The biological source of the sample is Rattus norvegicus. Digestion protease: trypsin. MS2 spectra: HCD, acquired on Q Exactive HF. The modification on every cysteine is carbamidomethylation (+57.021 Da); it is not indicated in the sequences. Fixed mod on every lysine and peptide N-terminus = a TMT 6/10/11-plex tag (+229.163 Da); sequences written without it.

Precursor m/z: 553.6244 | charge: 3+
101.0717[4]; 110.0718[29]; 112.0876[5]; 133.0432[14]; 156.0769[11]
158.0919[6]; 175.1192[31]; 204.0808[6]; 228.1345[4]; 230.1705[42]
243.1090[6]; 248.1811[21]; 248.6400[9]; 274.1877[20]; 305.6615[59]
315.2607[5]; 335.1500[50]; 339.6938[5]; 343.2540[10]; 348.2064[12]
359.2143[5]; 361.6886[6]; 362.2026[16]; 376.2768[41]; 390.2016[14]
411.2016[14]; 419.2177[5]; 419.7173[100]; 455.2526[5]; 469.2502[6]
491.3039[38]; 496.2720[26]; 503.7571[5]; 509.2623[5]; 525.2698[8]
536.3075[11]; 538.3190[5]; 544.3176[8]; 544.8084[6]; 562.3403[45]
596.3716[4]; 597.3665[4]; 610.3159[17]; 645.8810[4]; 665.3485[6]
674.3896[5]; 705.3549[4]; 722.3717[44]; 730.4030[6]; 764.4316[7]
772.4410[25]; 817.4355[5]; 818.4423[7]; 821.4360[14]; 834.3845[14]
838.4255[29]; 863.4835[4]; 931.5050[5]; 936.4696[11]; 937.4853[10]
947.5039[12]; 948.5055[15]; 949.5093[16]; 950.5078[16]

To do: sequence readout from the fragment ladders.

With m/z 553.6244 and charge 3+, the precursor has a neutral mass of 1657.851 Da.

y-ion ladder, read starting at the C-terminus, from H2O plus a proton (19.018):
y1 376.2768: +357.2590 = K(+229.16)
y2 491.3039: +115.0271 = D
y3 562.3403: +71.0364 = A
y4 722.3717: +160.0314 = C(+57.02)
y5 821.4360: +99.0643 = V
y6 936.4696: +115.0336 = D
Difference between MH+ and the last y ion: 722.39 = an unread stretch

b series (read from the N-terminus; start 1.007, a proton):
b1 359.2143: +358.2070 = E with the terminal +229.16
b2 496.2720: +137.0577 = H
b3 610.3159: +114.0439 = N
b5 838.4255: +228.1096 = a mass that would fit D + L/I, or E + V, or M + P
b6 937.4853: +99.0598 = V

b 610.3159 plus y 936.4696 differs from the neutral mass plus two protons by 113.08 = L/I

For the matched peptide, EHNLDVCADK, the calculated mass is 1657.850 Da. Caveat: nothing in these steps tells L from I.

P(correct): 0.99
Ions assigned: {"376.2768": "y_1+", "491.3039": "y_2+", "562.3403": "y_3+", "722.3717": "y_4+", "361.6886": "y_4++", "821.4360": "y_5+", "936.4696": "y_6+", "359.2143": "b_1+", "496.2720": "b_2+", "248.6400": "b_2++", "610.3159": "b_3+", "305.6615": "b_3++", "362.2026": "b_4++", "838.4255": "b_5+", "419.7173": "b_5++", "937.4853": "b_6+", "469.2502": "b_6++", "411.2016": "b_5-NH3++", "228.1345": "NL internal", "110.0718": "H immonium", "133.0432": "C(cam) immonium", "230.1705": "whole tag"}